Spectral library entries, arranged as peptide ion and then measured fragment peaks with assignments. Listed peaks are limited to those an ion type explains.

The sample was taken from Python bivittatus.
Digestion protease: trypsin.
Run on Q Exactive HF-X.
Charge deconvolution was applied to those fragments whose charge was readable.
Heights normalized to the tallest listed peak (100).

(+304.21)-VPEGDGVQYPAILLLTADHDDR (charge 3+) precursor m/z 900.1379
(404.283, 100) b1|(859.448, 90) b6|(1449.770, 87) y13|(958.517, 73) b7|(1249.639, 51) b9|(1086.576, 50) b8|(542.232, 43) y4|(136.076, 41) imm Y|(1168.594, 40) y10|(829.345, 36) y7|
(1055.511, 36) y9|(942.428, 33) y8|(290.146, 27) y2|(175.119, 26) y1|(169.097, 24) internal PA|(282.181, 21) internal PAI|(110.072, 20) imm H|(802.426, 20) b5|(305.215, 20) whole tag|(630.380, 16) b3|
(728.296, 14) y6|(395.266, 13) internal PAIL|(376.289, 13) a1|(1612.834, 12) y14|(1352.714, 10) y12|(456.173, 10) internal PEGDG|(657.258, 9) y5|(1281.679, 9) y11|(399.151, 8) internal PEGD|(332.160, 7) internal YPA|
(508.347, 6) internal PAILL|(1431.752, 6) y13-H2O|(227.103, 6) internal PE|(230.077, 6) internal GDG|(1221.645, 6) a9|(228.134, 5) internal VQ|(931.522, 5) a7+i|(227.175, 5) internal IL|(199.181, 5) internal IL-CO|(405.173, 4) y3|
(141.102, 4) internal PA-CO|(930.523, 4) a7|(199.108, 4) internal PE-CO
Match confidence: 0.99

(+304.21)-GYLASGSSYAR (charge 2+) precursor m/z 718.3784
(1435.750, 100) p|(175.119, 12) y1|(709.421, 7) b4|(136.076, 6) imm Y|(525.299, 6) b2|(638.383, 6) b3|(798.374, 5) y8|(362.236, 4) b1|(911.458, 4) y9|(1074.521, 4) y10|
(1027.539, 3) b8|(796.452, 3) b5|(229.129, 3) y2-NH3|(727.337, 3) y7|(1009.527, 3) b8-H2O|(158.092, 3) y1-NH3|(940.507, 3) b7|(305.214, 2) whole tag|(835.463, 2) b6-H2O|(497.304, 2) a2|
(392.192, 2) y3-NH3|(640.303, 2) y6|(853.475, 1) b6|(112.087, 1) imm R-NH3|(409.219, 1) y3|(246.156, 1) y2|(1190.601, 1) b9|(496.251, 1) y4|(1172.591, 1) b9-H2O
Match confidence: 0.99

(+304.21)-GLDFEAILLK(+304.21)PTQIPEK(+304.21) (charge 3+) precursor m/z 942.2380
(677.416, 100) y3|(1709.048, 88) b10|(1116.659, 58) y7|(2824.708, 55) p|(451.320, 33) y1|(1050.580, 29) b7|(937.495, 28) b6|(2035.206, 26) b13|(1163.664, 25) b8|(590.348, 21) b3|
(305.215, 21) whole tag|(1276.747, 18) b9|(866.458, 15) b5|(2148.290, 13) b14|(790.501, 11) y4|(1548.960, 11) y8|(580.364, 7) y2|(1681.052, 7) a10|(737.416, 6) b4|(120.081, 6) imm F|
(1775.127, 4) y10|(327.167, 4) internal PTQ|(2007.209, 4) a13|(362.236, 4) b1|(475.320, 3) b2|(918.557, 3) y5|(659.477, 3) internal LLK(+304.21)|(546.393, 2) internal LK(+304.21)|(440.251, 2) internal PTQI
Match confidence: 0.99

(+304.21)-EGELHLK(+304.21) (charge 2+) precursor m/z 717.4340
(1433.859, 100) p|(451.320, 31) y1|(870.464, 24) b5|(564.404, 20) y2|(620.322, 18) b3|(733.405, 18) b4|(701.463, 17) y3|(305.214, 14) whole tag|(983.548, 10) b6|(434.257, 9) b1|
(842.471, 8) a5|(814.548, 7) y4|(1000.612, 6) y6|(110.072, 5) imm H|(592.327, 4) a3|(705.411, 3) a4|(955.553, 3) a6|(708.429, 2) p-H2O²⁺|(491.278, 2) b2|(406.262, 2) a1
Match confidence: 0.99